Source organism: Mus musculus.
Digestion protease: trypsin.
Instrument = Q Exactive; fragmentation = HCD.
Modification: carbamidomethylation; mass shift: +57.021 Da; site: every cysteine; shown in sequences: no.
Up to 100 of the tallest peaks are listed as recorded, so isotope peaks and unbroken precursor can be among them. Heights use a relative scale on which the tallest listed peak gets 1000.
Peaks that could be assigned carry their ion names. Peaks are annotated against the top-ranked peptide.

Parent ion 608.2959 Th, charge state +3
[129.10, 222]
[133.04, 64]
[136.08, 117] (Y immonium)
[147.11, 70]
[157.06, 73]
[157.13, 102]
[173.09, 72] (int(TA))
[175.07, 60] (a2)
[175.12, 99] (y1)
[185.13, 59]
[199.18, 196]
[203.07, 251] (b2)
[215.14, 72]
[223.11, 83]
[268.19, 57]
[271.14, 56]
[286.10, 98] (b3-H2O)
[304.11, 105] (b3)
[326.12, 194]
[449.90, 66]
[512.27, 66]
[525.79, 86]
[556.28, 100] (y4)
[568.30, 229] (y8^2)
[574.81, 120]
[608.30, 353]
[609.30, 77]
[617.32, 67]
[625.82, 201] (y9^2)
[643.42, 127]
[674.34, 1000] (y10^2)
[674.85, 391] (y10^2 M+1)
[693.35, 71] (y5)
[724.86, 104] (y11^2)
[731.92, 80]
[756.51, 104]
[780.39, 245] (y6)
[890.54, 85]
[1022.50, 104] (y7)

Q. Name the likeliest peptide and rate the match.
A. SDTATPDIK[+114.0429]SHYAFR
ID confidence: near certain, 99%
Alternatives: none

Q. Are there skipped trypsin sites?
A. No.

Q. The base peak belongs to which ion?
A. m/z 674.34 is y10^2: the last 10 residues (PDIKSHYAFR), charge 2+.